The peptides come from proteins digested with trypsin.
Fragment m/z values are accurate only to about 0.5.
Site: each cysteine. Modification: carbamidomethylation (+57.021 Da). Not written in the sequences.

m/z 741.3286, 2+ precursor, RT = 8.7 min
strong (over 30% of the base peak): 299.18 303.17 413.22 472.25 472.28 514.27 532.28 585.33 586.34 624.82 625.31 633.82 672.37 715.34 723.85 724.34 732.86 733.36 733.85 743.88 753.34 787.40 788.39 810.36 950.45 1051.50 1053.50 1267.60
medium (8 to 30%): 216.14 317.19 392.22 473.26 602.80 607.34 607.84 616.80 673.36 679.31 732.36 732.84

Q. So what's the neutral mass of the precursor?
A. From (m/z − 1.00728) × 2 we get 1480.643 Da.

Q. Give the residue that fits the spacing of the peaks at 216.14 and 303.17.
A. The observed gap, 87.03, agrees with the residue mass of serine (S), 87.03.

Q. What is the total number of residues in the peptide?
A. 13 residues.

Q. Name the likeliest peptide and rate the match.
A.
1. SQSQTYDSISHTQ 0.99

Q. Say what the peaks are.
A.
- 472.25: y4
- 585.33: y5 +I
- 672.37: y6 +S
- 787.40: y7 +D
- 950.45: y8 +Y
- 1051.50: y9 +T
- 633.82: y11++ +SQ
- 216.14: b2 +SQ
- 303.17: b3 +S
- 532.28: b5 +QT
- 810.36: b7 +YD
- 413.22: b4-H2O
- 514.27: b5-H2O
- 732.36: prec-H2O++
- 673.36: y6 13C